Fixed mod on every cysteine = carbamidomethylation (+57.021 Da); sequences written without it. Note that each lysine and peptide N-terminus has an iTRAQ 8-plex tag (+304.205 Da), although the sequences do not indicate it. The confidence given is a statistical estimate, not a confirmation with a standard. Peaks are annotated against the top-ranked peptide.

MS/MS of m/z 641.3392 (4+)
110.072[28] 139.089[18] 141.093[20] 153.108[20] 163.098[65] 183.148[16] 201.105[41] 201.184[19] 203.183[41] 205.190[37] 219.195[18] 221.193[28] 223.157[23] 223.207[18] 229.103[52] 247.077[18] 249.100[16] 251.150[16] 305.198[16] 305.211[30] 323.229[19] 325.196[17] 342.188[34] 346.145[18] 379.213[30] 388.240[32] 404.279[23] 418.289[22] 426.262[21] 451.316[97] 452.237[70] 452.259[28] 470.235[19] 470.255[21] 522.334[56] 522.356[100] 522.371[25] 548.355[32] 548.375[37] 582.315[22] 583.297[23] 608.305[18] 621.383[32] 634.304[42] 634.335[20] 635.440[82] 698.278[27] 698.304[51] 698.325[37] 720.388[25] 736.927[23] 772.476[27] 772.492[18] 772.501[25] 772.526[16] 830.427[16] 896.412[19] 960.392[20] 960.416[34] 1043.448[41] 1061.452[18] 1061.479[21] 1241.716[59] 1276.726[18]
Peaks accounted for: 110.072 is immonium H, 305.211 is cleaved tag, 342.188 is int LPM, 379.213 is int LQH, 451.316 is y1, 522.356 is y2, 583.297 is b2, 621.383 is y8^2, 635.440 is y3, 698.325 is b3, 720.388 is int PMLQHI, 772.501 is y4, 896.412 is b5-CH4SO, 960.416 is b5, 1043.448 is b6-H2O, 1061.452 is b6, 1241.716 is y8
Peptide matches:
1. MM(ox)DFDTFLPMLQHIAK, probability 60%
2. M(ox)MDFDTFLPMLQHIAK, probability 35%
Too few site-determining ions to place the modification firmly.
Protein match: Myosin light chain 3 (MYL3, A0ABI8AJM9)
Protein positions: 118-133
Taxon: Felis catus
Neutral mass: 2561.328 Da

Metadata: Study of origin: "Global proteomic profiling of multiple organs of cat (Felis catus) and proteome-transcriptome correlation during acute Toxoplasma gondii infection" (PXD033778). Organism of origin: Felis catus. Recorded for this sample: time: 7 days post-infection. Digestion protease: trypsin. These spectra were measured on TripleTOF 5600.